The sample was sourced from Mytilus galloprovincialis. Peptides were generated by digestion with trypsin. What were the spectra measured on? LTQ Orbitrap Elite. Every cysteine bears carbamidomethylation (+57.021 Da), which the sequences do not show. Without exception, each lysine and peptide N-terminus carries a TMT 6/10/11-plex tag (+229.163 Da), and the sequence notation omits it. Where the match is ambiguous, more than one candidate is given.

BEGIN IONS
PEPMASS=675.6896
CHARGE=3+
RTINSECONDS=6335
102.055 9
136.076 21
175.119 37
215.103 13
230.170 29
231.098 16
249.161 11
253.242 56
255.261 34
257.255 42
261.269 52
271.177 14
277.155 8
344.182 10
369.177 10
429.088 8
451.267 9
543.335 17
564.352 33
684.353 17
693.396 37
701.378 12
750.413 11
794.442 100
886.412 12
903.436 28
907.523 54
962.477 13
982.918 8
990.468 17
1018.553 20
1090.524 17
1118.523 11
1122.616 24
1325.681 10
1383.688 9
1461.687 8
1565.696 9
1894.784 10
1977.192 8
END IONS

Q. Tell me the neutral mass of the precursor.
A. The expression (m/z − 1.00728) × 3 evaluates to 2024.047 Da.

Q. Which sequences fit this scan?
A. RAEDSDSQITELYIR
P(correct): 99%

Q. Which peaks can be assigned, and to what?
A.
- 102.055: E immonium
- 136.076: Y immonium
- 175.119: y1
- 230.170: tag ion
- 231.098: int. TE
- 249.161: int. LY-CO
- 271.177: y2-NH3
- 277.155: int. LY
- 344.182: int. ITE
- 451.267: y3
- 564.352: y4
- 684.353: b4-NH3
- 693.396: y5
- 701.378: b4
- 794.442: y6
- 886.412: b6-NH3
- 903.436: b6
- 907.523: y7
- 962.477: a7
- 990.468: b7
- 1018.553: y8-NH3
- 1118.523: b8
- 1122.616: y9
- 1461.687: b11